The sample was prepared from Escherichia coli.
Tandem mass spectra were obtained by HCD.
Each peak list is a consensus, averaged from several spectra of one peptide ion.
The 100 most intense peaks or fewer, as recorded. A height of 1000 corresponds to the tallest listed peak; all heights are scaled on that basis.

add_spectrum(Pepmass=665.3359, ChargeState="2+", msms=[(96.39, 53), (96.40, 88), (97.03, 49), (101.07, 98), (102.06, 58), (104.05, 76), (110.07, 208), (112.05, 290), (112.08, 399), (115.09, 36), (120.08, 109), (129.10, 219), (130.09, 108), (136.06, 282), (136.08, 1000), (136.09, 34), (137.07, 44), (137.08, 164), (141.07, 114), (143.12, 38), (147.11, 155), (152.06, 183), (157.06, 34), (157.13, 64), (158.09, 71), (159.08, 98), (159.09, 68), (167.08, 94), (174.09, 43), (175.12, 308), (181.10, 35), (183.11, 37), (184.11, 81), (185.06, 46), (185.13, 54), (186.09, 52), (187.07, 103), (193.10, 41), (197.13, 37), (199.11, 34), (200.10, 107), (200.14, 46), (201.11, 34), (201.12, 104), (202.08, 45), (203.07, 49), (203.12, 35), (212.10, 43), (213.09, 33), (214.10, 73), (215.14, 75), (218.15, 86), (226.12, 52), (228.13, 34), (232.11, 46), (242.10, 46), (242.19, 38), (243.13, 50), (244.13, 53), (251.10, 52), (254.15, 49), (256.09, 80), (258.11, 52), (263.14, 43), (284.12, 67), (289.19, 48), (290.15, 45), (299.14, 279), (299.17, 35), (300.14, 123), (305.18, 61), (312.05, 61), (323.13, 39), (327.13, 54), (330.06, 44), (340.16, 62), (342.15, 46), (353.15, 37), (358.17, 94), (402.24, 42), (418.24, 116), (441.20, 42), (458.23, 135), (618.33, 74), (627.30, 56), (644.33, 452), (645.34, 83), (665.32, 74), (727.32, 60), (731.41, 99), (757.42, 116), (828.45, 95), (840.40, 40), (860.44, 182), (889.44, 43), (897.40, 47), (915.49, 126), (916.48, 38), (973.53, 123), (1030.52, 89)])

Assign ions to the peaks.
175.12: y1 +R, 418.24: y4 +GSV, 644.33: y6 +PE, 757.42: y7 +L, 828.45: y8 +A, 915.49: y9 +S, 1030.52: y10 +D, 187.07: b2 +AD, 158.09: y1-NH3, 627.30: y6-NH3, 159.08: a2, 102.06: E immonium, 645.34: y6 iso1, 916.48: y9 iso1

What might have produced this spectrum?
ADLDSALPEGSVR, 0.99